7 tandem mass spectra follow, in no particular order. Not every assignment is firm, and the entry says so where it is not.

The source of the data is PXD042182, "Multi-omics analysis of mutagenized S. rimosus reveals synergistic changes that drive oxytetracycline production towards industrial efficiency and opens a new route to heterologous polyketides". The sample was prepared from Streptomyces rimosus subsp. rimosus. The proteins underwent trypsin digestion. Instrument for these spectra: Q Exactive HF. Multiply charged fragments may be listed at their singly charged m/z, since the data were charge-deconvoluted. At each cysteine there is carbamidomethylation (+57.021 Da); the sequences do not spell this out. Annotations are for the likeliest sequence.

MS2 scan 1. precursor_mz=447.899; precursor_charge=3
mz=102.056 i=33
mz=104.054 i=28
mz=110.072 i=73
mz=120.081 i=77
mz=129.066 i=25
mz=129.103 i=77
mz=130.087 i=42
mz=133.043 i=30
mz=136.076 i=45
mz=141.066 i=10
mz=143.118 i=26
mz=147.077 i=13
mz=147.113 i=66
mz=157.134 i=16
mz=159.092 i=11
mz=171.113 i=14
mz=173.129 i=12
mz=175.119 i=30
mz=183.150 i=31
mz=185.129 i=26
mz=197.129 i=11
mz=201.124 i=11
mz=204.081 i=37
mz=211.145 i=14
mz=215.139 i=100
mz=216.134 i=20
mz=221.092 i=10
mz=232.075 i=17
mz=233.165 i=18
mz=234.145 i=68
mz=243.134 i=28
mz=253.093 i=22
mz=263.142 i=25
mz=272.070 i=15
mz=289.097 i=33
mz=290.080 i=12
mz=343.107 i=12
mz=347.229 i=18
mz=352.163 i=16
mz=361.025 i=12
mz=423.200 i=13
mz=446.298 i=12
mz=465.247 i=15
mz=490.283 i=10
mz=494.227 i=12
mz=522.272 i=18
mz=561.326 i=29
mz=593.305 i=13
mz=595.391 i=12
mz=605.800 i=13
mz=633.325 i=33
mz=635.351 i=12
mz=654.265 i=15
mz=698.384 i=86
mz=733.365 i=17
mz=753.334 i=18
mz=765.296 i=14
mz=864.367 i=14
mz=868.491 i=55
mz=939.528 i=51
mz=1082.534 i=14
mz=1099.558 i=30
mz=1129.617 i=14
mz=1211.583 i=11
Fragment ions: y1 +K (147.113), y2 +S (234.145), y3 +L (347.229), y4 +V (446.298), y5 +D (561.326), y6 +H (698.384), y8 +GI (868.491), y9 +A (939.528), y10 +C (1099.558), b2 +LE (243.134), y1-H2O (129.103), y1-NH3 (130.087), y2-H2O (216.134), y10-NH3 (1082.534), y11-NH3 (1211.583), y11-H2O²⁺ (605.800), a2 (215.139), AG internal (129.066), GI-CO internal (143.118), GI internal (171.113), LS-CO internal (173.129), LS internal (201.124), CA-CO internal (204.081), CA internal (232.075), HD internal (253.093), EC-H2O internal (272.070), CAG internal (289.097), EC internal (290.080), HDV internal (352.163), GIHD internal (423.200), IHDV internal (465.247), Imm-E (102.056), Imm-H (110.072), Imm-C(cam) (133.043)
Top candidate: LECAGIHDVLSK
Match probability: 0.99
Modified residues: only the fixed ones
Calculated mass: 1340.6758 Da
Matched intensity: 65%
Organism: Streptomyces rimosus
Termini: one end was not made by the enzyme

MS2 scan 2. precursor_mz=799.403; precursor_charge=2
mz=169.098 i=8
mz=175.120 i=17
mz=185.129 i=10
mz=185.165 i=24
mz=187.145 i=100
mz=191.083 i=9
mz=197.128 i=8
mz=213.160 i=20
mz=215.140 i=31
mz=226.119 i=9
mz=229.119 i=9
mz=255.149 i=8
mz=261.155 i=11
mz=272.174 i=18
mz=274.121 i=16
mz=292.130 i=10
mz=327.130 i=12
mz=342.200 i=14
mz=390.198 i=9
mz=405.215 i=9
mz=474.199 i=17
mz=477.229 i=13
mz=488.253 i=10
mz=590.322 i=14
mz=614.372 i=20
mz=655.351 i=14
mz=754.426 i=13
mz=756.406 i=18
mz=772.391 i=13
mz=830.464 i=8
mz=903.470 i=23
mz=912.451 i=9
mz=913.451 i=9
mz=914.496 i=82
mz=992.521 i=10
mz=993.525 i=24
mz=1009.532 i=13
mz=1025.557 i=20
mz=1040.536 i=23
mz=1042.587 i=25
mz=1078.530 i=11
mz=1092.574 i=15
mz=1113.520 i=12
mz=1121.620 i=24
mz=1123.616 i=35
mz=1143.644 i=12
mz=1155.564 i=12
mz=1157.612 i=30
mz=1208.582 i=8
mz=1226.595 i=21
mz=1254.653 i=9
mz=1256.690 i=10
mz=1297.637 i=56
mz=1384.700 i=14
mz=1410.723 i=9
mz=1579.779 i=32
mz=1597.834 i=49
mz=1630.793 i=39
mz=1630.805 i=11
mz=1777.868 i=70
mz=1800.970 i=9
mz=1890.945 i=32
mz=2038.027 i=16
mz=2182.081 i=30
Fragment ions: y1 +R (175.120), y6 (756.406), y7 +F (903.470), y8 +H (1040.536), y9 +D (1155.564), y10 +A (1226.595), y11 +A (1297.637), y12 +L (1410.723), y10-H2O (1208.582), a2 (272.174)
Top candidate: WLAADHFTFLGYR picked at isotope +1
Match probability: 0.99
Modified residues: none
Calculated mass: 1595.7885 Da
Matched intensity: 16%
Organism: Streptomyces rimosus

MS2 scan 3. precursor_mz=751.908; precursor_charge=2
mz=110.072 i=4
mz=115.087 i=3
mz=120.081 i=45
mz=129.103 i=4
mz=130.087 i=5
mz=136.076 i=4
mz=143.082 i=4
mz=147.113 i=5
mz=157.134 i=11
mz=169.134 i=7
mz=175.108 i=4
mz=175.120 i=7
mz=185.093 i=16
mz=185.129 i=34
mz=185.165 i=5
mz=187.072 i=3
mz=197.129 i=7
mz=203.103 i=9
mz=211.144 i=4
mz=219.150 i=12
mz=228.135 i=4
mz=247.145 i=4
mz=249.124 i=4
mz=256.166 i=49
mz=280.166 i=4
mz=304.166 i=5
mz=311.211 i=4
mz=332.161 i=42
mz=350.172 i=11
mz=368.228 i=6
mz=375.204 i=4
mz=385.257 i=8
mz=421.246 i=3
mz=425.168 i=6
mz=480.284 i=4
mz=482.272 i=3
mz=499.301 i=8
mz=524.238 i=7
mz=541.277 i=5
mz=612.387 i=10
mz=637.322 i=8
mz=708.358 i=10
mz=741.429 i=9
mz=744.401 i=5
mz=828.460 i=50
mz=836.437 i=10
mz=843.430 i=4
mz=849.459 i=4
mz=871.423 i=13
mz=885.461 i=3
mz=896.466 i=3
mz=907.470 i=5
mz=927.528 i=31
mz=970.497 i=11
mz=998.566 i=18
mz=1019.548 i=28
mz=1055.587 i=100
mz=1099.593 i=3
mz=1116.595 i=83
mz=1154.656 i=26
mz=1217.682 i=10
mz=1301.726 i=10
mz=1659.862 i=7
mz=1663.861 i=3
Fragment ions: y1 +K (147.113), y4 +AYV (480.284), y9 (1019.548), y10 +P (1116.595), b2 +AL (185.129), b3 +A (256.166), y1-H2O (129.103), y1-NH3 (130.087), a2 (157.134), PPDD internal (425.168), PPDDV internal (524.238), PPDDVI internal (637.322), Imm-Y (136.076)
Top candidate: ALAMPPDDVIAYVK
Match probability: 0.60

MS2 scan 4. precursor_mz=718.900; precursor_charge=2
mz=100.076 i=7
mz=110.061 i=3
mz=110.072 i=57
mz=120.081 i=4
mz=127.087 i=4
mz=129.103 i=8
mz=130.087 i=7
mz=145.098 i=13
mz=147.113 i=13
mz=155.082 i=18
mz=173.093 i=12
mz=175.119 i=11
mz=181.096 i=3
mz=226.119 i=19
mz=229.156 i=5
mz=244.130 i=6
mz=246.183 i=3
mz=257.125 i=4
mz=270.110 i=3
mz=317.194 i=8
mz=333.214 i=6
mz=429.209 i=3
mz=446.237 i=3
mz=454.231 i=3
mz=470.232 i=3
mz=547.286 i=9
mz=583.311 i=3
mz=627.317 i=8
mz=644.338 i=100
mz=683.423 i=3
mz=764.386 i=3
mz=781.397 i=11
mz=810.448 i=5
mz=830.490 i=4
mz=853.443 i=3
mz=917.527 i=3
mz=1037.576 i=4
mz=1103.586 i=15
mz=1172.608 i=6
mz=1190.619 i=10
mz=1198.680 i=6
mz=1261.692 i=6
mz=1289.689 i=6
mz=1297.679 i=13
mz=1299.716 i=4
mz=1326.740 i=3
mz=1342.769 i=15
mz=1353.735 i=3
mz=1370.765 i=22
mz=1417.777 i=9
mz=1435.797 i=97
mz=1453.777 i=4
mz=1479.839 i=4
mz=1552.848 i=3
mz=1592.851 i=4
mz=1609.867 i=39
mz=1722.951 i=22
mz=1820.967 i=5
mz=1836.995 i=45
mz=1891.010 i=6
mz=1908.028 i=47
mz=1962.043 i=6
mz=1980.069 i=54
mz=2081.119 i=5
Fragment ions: y1 +K (147.113), y2 +V (246.183), y3 +S (333.214), b6 (683.423), b7 +F (830.490), b8 +S (917.527), b10 +AD (1103.586), b11 +S (1190.619), b12 +V (1289.689), y1-H2O (129.103), y1-NH3 (130.087), y2-NH3 (229.156), y12-H2O (1261.692), b11-H2O (1172.608), prec (1435.797), Imm-F (120.081)
Top candidate: RLVVQSFSADSVK picked at isotope +1
Match probability: 0.90
Modified residues: none
Calculated mass: 1434.7831 Da
Matched intensity: 23%
Organism: Streptomyces rimosus

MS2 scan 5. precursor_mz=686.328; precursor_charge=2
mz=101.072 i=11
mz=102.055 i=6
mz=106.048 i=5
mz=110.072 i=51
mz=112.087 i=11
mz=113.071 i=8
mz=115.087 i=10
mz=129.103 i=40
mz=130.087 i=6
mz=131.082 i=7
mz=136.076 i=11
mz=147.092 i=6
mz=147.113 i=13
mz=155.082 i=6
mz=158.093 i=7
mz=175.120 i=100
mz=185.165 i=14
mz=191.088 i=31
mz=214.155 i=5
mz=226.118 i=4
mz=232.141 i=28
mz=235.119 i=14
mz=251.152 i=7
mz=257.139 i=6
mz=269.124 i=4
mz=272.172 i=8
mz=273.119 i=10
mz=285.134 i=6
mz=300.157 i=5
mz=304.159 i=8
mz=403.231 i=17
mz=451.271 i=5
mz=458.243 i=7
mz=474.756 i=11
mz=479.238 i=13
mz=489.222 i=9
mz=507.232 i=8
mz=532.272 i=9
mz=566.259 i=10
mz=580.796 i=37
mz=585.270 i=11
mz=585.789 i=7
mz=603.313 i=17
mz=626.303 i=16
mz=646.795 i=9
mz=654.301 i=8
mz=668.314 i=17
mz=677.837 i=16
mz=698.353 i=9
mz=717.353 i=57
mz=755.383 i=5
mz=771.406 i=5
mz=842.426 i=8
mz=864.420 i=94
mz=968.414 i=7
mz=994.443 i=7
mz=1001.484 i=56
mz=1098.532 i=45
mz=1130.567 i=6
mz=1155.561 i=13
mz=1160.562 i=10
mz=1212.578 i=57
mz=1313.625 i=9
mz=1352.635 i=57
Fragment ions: y1 +R (175.120), y2 +E (304.159), y3 +V (403.231), y4 +E (532.272), y5 +A (603.313), y6 +N (717.353), y7 +F (864.420), y8 +H (1001.484), y9 +P (1098.532), y10 +G (1155.561), y11 +G (1212.578), y12 +T (1313.625), b4 (273.119), b6 +PH (507.232), b7 +F (654.301), b10 +NAE (968.414), y1-NH3 (158.093), b6-H2O (489.222), a2 (131.082), a6 (479.238), a7 (626.303), GP internal (155.082), PH internal (235.119), HF-CO internal (257.139), HF internal (285.134), AEV internal (300.157), Imm-E (102.055), Imm-H (110.072), Imm-R-NH3 (112.087)
Top candidate: GTGGPHFNAEVER picked at isotope +1
Match probability: 0.99
Modified residues: none
Calculated mass: 1369.6375 Da
Matched intensity: 60%
Organism: Streptomyces rimosus

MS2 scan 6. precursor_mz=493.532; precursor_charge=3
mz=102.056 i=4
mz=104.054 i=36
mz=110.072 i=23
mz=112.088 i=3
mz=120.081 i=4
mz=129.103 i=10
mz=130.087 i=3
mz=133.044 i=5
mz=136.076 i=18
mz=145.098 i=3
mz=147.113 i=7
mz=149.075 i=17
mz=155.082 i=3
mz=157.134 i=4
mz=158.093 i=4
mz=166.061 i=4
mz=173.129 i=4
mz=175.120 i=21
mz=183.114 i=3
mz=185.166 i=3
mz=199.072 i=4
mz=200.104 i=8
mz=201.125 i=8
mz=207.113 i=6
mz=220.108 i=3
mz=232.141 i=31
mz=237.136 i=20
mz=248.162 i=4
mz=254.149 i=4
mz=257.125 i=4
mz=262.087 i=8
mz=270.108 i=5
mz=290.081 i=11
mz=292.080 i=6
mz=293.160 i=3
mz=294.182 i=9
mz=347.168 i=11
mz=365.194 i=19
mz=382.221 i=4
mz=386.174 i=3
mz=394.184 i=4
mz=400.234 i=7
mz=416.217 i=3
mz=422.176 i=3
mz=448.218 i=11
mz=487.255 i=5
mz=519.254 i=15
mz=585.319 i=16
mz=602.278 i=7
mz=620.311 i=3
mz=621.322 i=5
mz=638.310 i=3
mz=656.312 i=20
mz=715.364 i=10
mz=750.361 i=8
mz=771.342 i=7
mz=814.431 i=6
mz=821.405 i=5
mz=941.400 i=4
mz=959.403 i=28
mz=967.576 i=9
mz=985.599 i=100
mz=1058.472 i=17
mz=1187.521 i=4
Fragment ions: y1 +R (175.120), y2 +G (232.141), y3 +N(deam) (347.168), y4 +T (448.218), y5 +A (519.254), y6 +H (656.312), y7 +D (771.342), y7²⁺ (386.174), y9 +GM (959.403), y10 +V (1058.472), y11 +E (1187.521), b2 +MC (292.080), y1-NH3 (158.093), y9-H2O (941.400), Imm-E (102.056), Imm-M (104.054), Imm-H (110.072), Imm-R-NH3 (112.088), Imm-C(cam) (133.044)
Top candidate: MCEVGMDHATN(deam)GR
Match probability: 0.99
Modified residues: deamidation on N11
Calculated mass: 1477.5748 Da
Matched intensity: 39%
Organism: Streptomyces rimosus

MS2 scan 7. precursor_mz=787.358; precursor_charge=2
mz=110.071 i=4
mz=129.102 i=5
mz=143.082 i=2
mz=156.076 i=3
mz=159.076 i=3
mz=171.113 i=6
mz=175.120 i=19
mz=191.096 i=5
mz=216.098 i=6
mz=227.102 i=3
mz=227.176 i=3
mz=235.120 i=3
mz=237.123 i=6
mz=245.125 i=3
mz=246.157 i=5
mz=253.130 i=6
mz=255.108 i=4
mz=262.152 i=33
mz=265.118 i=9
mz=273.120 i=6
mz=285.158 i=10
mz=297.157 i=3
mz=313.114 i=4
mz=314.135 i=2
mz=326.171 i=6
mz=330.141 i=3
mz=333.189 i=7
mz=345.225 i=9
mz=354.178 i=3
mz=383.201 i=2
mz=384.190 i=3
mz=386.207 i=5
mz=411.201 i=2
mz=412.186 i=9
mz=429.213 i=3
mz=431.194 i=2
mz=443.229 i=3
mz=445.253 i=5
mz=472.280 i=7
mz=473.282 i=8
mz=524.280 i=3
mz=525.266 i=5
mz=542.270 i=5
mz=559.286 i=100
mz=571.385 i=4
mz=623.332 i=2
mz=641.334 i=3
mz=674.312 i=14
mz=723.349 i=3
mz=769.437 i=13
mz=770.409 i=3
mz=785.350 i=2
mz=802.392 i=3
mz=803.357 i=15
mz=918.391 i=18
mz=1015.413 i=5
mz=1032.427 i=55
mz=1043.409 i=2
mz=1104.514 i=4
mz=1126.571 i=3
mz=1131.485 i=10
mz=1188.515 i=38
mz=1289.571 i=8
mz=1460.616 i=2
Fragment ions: y1 +R (175.120), y2 +A (246.157), y3 +S (333.189), y5 +PE (559.286), y6 +D (674.312), y7 +E (803.357), y8 +D (918.391), y9 +N (1032.427), y10 +V (1131.485), y11 +G (1188.515), y12 +T (1289.571), y14 +GN (1460.616), b2 +IG (171.113), b3 +N (285.158), b4 +T (386.207), b5 +G (443.229), y7-H2O (785.350), b6-H2O (524.280), b6-NH3 (525.266), TG internal (159.076), NT internal (216.098), PE internal (227.102), GNT-H2O internal (255.108), GNT internal (273.120), PES internal (314.135), GNTG internal (330.141)
Top candidate: IGNTGVNDEDPESAR
Match probability: 0.99
Modified residues: none
Calculated mass: 1572.7016 Da
Matched intensity: 64%
Organism: Streptomyces rimosus
Termini: one end was not made by the enzyme